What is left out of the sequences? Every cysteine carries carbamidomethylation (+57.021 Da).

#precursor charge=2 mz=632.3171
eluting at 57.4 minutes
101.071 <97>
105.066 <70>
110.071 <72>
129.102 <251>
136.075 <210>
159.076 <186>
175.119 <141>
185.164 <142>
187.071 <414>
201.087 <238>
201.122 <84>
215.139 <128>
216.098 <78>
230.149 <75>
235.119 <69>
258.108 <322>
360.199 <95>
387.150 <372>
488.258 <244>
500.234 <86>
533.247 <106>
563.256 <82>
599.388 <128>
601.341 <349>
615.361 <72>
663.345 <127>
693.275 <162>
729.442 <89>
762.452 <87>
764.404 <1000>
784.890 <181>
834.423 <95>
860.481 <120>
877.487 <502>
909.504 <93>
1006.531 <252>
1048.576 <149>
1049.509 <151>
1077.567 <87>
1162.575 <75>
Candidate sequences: {"DAAEIYIQQGR": "99%"}
Monoisotopic mass: 1262.6255 Da
Precursor error: -4.6 ppm
Intensity explained: 63%
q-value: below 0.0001
Observed mass: 1262.620 Da
Ions assigned:
mz,ion
764.404,y6
877.487,y7
187.071,b2
387.150,b4
601.341,y5
258.108,b3
1006.531,y8
488.258,y4
201.087,AE internal
136.075,imm Y
159.076,a2
175.119,y1
101.071,imm Q
360.199,y3
1077.567,y9
500.234,b5

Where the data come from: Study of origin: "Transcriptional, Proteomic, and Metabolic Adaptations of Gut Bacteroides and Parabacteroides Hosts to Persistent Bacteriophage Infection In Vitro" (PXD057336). Proteins were cut into peptides with trypsin. Fragmentation: HCD; instrument: Orbitrap Exploris 480.